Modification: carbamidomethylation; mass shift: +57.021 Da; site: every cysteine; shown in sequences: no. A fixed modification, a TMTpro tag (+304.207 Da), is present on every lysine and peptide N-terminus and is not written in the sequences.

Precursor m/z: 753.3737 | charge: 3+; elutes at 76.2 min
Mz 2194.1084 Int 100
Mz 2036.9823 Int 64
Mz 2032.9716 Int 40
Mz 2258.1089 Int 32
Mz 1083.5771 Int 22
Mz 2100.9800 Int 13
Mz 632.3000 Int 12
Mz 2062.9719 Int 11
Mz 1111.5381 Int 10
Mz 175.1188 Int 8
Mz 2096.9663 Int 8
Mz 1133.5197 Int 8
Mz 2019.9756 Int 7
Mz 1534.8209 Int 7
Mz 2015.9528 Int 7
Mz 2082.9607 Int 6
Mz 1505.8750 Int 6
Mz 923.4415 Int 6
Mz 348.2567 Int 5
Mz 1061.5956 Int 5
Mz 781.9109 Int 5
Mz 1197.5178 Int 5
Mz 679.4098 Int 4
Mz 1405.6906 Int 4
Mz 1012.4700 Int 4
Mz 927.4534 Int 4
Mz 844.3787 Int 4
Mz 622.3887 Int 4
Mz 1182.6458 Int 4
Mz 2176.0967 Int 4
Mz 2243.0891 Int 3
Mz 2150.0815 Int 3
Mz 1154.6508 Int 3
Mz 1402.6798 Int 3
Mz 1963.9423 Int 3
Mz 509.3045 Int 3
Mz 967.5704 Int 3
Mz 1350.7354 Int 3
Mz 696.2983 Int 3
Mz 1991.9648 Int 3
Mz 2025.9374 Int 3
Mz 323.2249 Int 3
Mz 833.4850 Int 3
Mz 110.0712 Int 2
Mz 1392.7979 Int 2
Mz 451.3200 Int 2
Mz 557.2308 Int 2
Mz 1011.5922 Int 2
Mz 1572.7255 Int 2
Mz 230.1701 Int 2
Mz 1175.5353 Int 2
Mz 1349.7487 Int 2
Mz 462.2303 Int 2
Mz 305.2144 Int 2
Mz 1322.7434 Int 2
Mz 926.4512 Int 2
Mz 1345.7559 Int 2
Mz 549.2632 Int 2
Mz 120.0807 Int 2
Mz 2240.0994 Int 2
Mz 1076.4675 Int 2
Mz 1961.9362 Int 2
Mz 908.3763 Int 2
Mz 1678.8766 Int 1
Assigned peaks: 120.0807 -> immonium F; 175.1188 -> y1; 305.2144 -> cleaved tag; 462.2303 -> y4; 509.3045 -> b2; 549.2632 -> y5; 622.3887 -> b3; 632.3000 -> y6-CH4SO; 679.4098 -> b4; 696.2983 -> y6; 833.4850 -> b6; 844.3787 -> y8-CH4SO; 908.3763 -> y8; 1012.4700 -> y10-CH4SO; 1076.4675 -> y10; 1083.5771 -> b8; 1111.5381 -> y11-CH4SO; 1154.6508 -> a9; 1175.5353 -> y11; 1182.6458 -> b9; 1322.7434 -> a11; 1350.7354 -> b11; 1572.7255 -> y16-CH4SO; 2258.1089 -> parent
Leading candidate: GFIGPGIDVPAPDM(+15.99)STGER with a sodium ion in place of a proton (+21.982 Da); the site is not settled
Reliability: weak, 40%
Not ruled out: other (weak, 60%)

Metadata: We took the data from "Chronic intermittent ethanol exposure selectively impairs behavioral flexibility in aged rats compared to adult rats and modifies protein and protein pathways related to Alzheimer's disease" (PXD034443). The sample comes from Rattus norvegicus. Conditions of this sample: material: hippocampus; time: aged (70 weeks old at start); tmt mix: ethanol gavage and water gavage rats; fraction: 1. The proteins underwent trypsin digestion. Measurements were performed with Q Exactive HF as the instrument.